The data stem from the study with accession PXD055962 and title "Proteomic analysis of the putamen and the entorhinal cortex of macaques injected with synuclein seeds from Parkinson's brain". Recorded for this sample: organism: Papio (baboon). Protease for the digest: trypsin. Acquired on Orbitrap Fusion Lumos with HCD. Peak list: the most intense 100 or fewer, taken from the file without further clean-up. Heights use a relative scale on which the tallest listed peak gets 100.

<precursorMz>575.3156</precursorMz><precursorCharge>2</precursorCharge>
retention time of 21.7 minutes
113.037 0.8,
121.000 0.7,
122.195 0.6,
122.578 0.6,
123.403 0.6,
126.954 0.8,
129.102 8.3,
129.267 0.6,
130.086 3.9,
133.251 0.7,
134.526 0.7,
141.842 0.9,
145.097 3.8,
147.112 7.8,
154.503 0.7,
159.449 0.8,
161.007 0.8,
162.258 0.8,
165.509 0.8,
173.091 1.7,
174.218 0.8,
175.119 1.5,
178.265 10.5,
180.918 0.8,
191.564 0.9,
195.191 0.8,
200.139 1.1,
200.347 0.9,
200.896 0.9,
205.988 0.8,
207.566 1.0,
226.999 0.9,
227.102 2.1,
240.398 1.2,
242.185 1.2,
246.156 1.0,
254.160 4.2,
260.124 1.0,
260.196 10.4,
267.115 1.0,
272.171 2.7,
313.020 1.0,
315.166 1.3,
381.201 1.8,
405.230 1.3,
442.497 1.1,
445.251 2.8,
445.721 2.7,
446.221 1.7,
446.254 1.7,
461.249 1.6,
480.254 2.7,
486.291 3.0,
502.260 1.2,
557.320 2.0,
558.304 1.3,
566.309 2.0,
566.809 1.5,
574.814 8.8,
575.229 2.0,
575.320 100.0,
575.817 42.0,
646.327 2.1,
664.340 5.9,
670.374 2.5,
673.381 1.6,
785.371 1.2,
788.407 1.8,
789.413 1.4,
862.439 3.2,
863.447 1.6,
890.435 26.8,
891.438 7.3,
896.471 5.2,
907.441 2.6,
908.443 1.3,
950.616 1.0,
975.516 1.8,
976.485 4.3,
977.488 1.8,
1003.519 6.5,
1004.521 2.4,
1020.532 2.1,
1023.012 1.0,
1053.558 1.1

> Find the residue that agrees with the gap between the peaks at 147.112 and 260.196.
Subtraction gives 113.084, which matches the residue mass of leucine or isoleucine (L/I) (113.084).

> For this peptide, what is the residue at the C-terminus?
Lysine (K)

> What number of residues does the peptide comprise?
10 residues.

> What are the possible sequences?
PRPEPSPEIK
ID confidence: 99%
Could also be: -

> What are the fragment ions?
[(129.102, "y1-H2O"), (130.086, "y1-NH3"), (147.112, "y1"), (227.102, "internal-PE"), (242.185, "y2-H2O"), (254.160, "b2"), (260.196, "y2"), (381.201, "b7^2"), (445.721, "b8^2"), (446.221, "b8^2+i"), (480.254, "b4"), (486.291, "y4"), (502.260, "b9^2"), (566.309, "precursor-H2O^2"), (566.809, "precursor-H2O^2+i"), (575.320, "precursor^2"), (575.817, "precursor^2+i"), (646.327, "b6-H2O"), (664.340, "b6"), (670.374, "y6"), (862.439, "a8"), (863.447, "a8+i"), (890.435, "b8"), (891.438, "b8+i"), (896.471, "y8"), (1003.519, "b9"), (1004.521, "b9+i")]

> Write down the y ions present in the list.
y1, y2, y4, y6 and y8.